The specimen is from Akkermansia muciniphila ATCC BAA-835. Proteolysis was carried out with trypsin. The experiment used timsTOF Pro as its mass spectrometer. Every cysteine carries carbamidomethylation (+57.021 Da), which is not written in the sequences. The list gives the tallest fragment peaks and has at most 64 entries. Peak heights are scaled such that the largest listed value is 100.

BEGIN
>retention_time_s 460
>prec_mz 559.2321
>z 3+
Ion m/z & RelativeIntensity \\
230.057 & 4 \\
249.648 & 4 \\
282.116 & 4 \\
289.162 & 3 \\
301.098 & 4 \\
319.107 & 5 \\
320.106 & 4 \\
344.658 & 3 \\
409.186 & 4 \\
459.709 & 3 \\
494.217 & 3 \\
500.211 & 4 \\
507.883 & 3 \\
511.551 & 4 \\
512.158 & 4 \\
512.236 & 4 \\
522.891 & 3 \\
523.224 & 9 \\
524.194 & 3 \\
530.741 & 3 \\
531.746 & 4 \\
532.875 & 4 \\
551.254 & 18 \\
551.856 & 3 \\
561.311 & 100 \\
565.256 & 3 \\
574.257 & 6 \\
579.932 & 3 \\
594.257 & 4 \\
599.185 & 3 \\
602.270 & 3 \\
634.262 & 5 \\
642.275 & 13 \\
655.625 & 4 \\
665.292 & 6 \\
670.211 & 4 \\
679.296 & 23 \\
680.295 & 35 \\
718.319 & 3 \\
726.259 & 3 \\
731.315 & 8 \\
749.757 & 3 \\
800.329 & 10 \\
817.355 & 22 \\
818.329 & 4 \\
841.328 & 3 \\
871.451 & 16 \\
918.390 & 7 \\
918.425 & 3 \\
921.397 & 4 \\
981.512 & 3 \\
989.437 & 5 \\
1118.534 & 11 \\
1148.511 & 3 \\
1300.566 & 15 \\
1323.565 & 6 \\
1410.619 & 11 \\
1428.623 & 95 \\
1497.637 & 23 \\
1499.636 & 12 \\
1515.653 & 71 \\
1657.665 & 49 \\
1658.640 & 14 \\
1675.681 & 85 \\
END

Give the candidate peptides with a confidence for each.
CSAGH(+15.99)SAATHEDFNR, 90%

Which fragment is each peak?
230.06 is b2-18 | 282.12 is int(AGH(+15.99)) | 289.16 is y2 | 301.10 is b3-18 | 319.11 is b3 | 409.19 is y6(2+) | 459.71 is y7(2+) | 530.74 is y9(2+) | 551.25 is y4 | 565.26 is y10-18(2+) | 574.26 is y10(2+) | 642.28 is y11-17(2+) | 679.30 is y12(2+) | 680.30 is y5 | 800.33 is y6-17 | 817.36 is y6 | 841.33 is b9-18 | 918.39 is y7 | 989.44 is y8 | 1300.57 is y11 | 1410.62 is y13-18 | 1428.62 is y13 | 1497.64 is y14-18 | 1515.65 is y14 | 1675.68 is parent